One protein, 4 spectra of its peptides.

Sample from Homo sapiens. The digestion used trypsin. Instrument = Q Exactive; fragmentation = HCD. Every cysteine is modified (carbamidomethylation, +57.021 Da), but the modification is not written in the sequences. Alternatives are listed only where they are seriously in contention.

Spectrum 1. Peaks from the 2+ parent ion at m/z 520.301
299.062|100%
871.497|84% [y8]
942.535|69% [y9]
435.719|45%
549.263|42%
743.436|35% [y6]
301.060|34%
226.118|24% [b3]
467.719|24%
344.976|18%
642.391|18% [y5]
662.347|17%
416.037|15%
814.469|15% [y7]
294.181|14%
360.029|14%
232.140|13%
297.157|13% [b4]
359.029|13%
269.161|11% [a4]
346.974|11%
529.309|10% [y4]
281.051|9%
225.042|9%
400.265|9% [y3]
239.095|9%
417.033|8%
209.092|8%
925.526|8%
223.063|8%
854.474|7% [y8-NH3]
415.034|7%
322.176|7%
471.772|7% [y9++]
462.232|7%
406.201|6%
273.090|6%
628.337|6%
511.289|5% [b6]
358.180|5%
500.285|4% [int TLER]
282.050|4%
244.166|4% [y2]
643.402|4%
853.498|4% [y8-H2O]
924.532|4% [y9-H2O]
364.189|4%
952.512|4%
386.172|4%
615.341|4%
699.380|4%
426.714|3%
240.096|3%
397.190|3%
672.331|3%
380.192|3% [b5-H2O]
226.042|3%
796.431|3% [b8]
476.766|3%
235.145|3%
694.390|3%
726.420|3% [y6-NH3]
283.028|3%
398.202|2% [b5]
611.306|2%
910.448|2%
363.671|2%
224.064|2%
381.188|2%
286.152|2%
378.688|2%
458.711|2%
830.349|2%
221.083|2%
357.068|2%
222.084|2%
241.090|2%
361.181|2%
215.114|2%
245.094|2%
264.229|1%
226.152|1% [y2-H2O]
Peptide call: PAGATLERPK
Match confidence: confident
Lower-ranked matches: nothing close

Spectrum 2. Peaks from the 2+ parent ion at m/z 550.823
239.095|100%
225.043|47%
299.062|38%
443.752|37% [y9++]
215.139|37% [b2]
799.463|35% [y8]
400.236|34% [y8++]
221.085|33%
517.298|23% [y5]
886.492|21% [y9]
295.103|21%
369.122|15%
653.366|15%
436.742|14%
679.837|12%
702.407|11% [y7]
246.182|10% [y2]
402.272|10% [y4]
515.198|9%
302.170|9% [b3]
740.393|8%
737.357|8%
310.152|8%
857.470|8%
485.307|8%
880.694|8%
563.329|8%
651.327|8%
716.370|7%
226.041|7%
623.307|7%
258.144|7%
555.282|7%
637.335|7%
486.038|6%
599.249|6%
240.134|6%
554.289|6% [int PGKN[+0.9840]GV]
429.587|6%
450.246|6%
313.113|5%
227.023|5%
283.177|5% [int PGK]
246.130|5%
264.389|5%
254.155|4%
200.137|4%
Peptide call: TLSPGKN[+0.9840]GVVK
Match confidence: confident
Lower-ranked matches: nothing close

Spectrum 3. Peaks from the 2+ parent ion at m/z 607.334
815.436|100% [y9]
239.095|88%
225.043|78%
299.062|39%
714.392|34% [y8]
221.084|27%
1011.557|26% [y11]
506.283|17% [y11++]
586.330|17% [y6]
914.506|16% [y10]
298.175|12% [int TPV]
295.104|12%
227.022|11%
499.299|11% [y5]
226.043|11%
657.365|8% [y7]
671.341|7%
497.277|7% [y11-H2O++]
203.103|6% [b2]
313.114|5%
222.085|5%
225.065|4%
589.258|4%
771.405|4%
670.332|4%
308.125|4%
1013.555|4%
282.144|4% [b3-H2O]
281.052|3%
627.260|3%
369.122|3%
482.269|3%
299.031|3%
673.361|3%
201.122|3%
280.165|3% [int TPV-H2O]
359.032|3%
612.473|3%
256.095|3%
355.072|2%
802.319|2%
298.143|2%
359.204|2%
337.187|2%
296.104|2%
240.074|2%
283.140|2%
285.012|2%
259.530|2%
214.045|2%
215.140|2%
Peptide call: TTPVTGASPGGLR
Match confidence: confident
Lower-ranked matches: nothing close

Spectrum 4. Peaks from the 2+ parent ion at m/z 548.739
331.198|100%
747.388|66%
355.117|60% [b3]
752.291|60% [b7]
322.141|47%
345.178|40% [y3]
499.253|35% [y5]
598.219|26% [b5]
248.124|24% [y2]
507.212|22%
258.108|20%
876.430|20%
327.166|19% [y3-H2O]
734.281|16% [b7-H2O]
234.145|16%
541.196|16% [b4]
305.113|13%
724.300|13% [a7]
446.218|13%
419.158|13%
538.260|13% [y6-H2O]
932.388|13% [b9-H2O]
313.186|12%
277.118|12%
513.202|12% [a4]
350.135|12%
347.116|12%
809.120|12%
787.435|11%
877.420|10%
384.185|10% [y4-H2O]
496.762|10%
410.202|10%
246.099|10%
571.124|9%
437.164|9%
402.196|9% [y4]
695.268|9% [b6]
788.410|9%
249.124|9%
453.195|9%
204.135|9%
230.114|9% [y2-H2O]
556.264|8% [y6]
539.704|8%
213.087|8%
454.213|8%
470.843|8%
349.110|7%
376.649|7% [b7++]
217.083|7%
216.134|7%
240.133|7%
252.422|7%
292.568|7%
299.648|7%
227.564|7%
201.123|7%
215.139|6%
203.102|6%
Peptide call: GHCWGPGPTQ
Match confidence: confident
Lower-ranked matches: nothing close

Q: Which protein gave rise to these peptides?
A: Receptor tyrosine-protein kinase erbB-2 (ERBB2, P04626).

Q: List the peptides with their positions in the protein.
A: TTPVTGASPGGLR (126-138), GHCWGPGPTQ (518-527), PAGATLERPK (1162-1171), TLSPGKNGVVK (1172-1182).

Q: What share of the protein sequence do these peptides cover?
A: In residues: 44 of 1255, or 4%.